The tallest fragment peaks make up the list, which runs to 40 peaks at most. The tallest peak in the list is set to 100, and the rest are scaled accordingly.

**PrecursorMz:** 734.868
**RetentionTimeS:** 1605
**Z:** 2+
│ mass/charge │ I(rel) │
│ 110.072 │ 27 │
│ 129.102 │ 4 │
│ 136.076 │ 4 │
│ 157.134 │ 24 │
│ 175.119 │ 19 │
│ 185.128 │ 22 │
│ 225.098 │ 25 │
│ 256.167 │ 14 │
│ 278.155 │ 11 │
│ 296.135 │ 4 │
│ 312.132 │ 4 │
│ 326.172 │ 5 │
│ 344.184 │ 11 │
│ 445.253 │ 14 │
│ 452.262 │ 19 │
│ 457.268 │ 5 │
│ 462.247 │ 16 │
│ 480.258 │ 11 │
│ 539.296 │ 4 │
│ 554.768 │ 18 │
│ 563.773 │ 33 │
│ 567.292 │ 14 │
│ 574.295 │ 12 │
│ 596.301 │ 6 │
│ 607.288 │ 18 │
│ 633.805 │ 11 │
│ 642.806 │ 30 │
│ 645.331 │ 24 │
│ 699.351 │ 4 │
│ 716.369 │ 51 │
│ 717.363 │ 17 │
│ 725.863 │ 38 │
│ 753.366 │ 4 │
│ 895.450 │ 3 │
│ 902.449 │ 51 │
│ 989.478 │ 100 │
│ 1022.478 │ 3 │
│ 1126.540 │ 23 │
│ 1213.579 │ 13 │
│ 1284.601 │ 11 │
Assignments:
- y9, 989.48
- y8, 902.45
- y7, 716.37
- parent-H2O^2+, 725.86
- y10^2+, 563.77
- y12^2+, 642.81
- imm. H, 110.07
- int(SH), 225.10
- y6, 645.33
- a2, 157.13
- y10, 1126.54
- b2, 185.13
- a5, 452.26
- y1, 175.12
- y10-H2O^2+, 554.77
- y11^2+, 607.29
- b5-H2O, 462.25
- b3, 256.17
- y4, 445.25
- b6, 567.29
- y11, 1213.58
- y5, 574.30
- y12, 1284.60
- y12-H2O^2+, 633.81
- b5, 480.26
- y13^2+, 699.35
- int(SHS), 312.13
- int(ASH), 296.14
- b7, 753.37
- a6, 539.30
- b9, 895.45
Putative IDs: {"AIASHSWAAEAQAR": "99%"}
Modifications: none
Elemental formula: C63H97N21O20
Calculated mass: 1467.7219 Da
Backbone bonds with an ion: 11 of 13
Protein's organism: Paracoccus denitrificans
Order taken from the database: A11-A13

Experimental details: The biological source of the sample is Paracoccus denitrificans SD1. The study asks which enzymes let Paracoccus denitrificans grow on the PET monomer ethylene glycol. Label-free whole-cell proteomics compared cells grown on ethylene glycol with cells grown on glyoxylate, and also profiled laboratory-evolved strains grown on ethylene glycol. Experimental condition: material: cells. The proteins had been digested by trypsin. Measured on Orbitrap Exploris 480 (HCD).